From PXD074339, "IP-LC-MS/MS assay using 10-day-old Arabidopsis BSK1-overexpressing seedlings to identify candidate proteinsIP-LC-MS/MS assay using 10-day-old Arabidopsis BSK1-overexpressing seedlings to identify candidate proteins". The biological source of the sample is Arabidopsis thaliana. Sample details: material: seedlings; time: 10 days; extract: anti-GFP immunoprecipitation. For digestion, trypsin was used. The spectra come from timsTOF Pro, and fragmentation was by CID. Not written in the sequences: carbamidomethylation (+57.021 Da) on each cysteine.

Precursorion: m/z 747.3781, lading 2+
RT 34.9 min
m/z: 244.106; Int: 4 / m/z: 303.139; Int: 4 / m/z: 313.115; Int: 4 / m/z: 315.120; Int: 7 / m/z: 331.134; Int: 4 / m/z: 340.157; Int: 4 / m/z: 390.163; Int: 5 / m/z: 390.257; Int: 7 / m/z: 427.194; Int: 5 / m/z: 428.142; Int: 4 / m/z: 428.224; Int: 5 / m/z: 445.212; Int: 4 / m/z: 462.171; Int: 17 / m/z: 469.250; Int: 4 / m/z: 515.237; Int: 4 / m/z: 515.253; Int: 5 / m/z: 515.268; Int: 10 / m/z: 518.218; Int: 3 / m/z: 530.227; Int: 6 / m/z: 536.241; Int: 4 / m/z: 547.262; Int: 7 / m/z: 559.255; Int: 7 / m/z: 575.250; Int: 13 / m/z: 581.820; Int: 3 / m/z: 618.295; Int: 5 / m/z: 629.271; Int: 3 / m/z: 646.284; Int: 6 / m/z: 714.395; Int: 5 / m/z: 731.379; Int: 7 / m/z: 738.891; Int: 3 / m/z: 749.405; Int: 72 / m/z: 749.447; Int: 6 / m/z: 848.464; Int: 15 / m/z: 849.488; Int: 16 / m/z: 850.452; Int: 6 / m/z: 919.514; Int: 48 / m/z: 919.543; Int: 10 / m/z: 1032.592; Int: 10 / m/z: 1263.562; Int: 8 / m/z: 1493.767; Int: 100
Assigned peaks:
- y6, 749.405
- y7, 848.464
- y8, 919.514
- y9, 1032.592
- b4, 462.171
- b5, 575.250
- b6, 646.284
- y6-H2O, 731.379
- b3-H2O, 315.120
- b6-NH3, 629.271
- a5, 547.262
- a6, 618.295
Ranking:
#1 MSNELAVPFDKSR (0.90)
Mods: none; Chemical formula: C64H104N18O21S; Theoretical neutral mass: 1492.7344 Da; Mass error: +4.8 ppm; Matched intensity: 46%; Bond coverage: 4 of 12; Measured neutral mass: 1492.742 Da; Order taken from the database: M1-E4, P8-R13